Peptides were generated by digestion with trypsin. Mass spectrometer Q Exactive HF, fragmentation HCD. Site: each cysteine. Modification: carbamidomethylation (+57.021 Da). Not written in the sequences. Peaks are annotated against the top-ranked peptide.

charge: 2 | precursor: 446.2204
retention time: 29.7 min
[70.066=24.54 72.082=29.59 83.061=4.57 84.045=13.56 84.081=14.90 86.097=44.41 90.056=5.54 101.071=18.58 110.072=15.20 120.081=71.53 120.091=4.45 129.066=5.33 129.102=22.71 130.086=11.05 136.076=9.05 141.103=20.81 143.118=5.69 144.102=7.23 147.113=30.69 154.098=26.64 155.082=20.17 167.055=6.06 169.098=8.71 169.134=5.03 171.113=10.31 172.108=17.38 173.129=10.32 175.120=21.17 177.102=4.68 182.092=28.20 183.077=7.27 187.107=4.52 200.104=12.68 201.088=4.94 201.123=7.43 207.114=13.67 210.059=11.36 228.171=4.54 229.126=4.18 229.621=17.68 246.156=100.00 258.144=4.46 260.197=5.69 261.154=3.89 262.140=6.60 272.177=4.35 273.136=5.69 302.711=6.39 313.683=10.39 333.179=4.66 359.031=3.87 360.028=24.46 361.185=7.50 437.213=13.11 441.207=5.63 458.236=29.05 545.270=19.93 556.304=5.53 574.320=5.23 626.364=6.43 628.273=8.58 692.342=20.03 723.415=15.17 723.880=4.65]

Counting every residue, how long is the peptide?
Residue count: 8.

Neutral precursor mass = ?
M = (m/z − 1.00728) × 2 = 890.426 Da.

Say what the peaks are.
{"175.120": "y_1 +R", "246.156": "y_2 +A", "361.185": "y_3 +D", "458.236": "y_4 +P", "229.621": "y_4 2+", "545.270": "y_5 +S", "273.136": "y_5 2+", "692.342": "y_6 +F", "200.104": "b_2 +QA", "229.126": "y_2-NH3", "441.207": "y_4-NH3", "182.092": "b_2-H2O", "183.077": "b_2-NH3", "628.273": "b_6-H2O", "101.071": "a_1", "172.108": "a_2", "437.213": "p-H2O 2+", "70.066": "immonium P", "84.045": "immonium Q-NH3", "120.081": "immonium F"}

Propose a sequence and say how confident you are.
QAFSPDAR [confident, 99%]